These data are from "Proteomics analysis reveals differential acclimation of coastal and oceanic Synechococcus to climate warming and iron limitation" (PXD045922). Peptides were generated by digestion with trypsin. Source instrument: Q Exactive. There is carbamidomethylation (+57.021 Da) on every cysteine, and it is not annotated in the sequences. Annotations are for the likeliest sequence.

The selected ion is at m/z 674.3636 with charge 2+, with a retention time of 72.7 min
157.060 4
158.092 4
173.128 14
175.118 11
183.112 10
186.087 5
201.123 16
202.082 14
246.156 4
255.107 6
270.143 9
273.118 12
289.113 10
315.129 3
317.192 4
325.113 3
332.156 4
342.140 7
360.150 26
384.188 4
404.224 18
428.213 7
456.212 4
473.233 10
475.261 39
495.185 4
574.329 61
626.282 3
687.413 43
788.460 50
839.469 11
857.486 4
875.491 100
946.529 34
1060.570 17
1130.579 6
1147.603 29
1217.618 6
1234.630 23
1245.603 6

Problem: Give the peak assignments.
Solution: y1 175.118, y2 246.156, y3 317.192, y4 404.224, y5 475.261, y6 574.329, y7 687.413, y8 788.460, y9 875.491, y10 946.529, y11 1060.570, y12 1147.603, y13 1234.630, b2 201.123, b5 473.233, y1-17 158.092, y9-18 857.486, y12-17 1130.579, y13-17 1217.618, b2-18 183.112, b3-18 270.143, b4-18 384.188, b5-17 456.212, a2 173.128, internal-NA 186.087, internal-SN 202.082, internal-SNA-18 255.107, internal-SNA 273.118, internal-SSN 289.113, internal-SSNA 360.150

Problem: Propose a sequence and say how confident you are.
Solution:
* ISSNASTIVASAAR	confident, 99%

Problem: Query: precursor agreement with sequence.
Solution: With a calculated m/z of 674.3650, the error comes to -2.0 ppm.